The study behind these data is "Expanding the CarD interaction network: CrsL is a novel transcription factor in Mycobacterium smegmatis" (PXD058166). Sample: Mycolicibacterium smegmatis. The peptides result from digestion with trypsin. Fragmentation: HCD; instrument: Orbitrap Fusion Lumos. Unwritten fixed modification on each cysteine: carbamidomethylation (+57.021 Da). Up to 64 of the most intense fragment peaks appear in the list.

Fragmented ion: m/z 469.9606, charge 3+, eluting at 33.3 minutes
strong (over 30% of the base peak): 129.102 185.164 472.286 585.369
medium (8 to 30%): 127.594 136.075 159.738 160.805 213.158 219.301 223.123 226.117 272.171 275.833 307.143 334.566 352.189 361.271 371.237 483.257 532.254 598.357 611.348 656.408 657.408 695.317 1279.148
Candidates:
  VLKPGGSLAITVPR, probability 90%
Source protein: Methyltransferase type 11 (MSMEI_6311, I7GAW9)
Position in protein: 112-125
Taxon: Mycolicibacterium smegmatis
Measured neutral mass: 1406.860 Da
Ions assigned: a_2 = 185.164, b_2 = 213.158, y_2 = 272.171, y_3 = 371.237, y_4 = 472.286, internal PGGSLA = 483.257, y_5 = 585.369, y_12++ = 598.357, y_6 = 656.408